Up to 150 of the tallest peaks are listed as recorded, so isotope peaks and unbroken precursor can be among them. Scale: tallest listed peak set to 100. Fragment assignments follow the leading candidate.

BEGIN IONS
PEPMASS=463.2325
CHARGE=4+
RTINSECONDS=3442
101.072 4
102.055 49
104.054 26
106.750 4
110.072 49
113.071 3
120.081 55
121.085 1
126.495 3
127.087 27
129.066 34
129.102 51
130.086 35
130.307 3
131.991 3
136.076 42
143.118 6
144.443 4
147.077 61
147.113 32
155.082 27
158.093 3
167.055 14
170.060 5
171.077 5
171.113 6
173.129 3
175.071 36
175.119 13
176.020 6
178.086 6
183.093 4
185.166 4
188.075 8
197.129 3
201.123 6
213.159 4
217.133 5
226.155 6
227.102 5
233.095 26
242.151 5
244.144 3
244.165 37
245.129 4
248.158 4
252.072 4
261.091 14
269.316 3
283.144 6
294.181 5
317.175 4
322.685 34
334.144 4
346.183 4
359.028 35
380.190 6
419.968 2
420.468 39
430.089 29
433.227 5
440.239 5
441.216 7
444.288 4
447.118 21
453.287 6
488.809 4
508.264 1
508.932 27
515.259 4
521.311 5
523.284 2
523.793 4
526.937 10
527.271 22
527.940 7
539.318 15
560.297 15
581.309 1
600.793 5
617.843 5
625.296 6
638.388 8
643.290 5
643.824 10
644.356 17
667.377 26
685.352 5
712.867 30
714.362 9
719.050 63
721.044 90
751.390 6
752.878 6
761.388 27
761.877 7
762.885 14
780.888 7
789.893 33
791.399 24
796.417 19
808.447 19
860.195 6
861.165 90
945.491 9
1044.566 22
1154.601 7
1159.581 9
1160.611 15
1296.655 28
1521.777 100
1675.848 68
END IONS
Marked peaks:
m/z 147.113: y1 +K
m/z 294.181: y2 +F
m/z 808.447: y6
m/z 945.491: y7 +H
m/z 1044.566: y8 +V
m/z 1159.581: y9 +D
m/z 1296.655: y10 +H
m/z 712.867: y12^2 +GA
m/z 1521.777: y13 +P
m/z 761.388: y13^2
m/z 789.893: y14^2 +G
m/z 526.937: y14^3
m/z 1675.848: y15 +P
m/z 175.071: b2 +SS
m/z 129.102: y1-H2O
m/z 130.086: y1-NH3
m/z 752.878: y13-NH3^2
m/z 780.888: y14-H2O^2
m/z 147.077: a2
m/z 380.190: int. PGPGA
m/z 110.072: imm(H)
m/z 120.081: imm(F)
m/z 121.085: imm(F)+i
Top candidate: SSPGPGAHDVHNRPFFK (confident)
Mods: none | Formula: C83H120N26O23 | Backbone bonds with an ion: 11 of 16 | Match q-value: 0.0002 | Order not fixed by the main ion series: G6-A7, N12-F15

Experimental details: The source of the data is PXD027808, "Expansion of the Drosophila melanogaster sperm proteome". Material from Drosophila melanogaster was analysed. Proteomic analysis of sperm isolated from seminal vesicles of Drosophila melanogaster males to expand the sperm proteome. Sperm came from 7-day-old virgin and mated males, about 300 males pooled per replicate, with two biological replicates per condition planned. Sample details: strain: w1118; material: sperm from seminal vesicles; time: 7 days old; medium: cornmeal medium. Enzyme used for proteolysis: trypsin. Mass spectrometer: Q Exactive.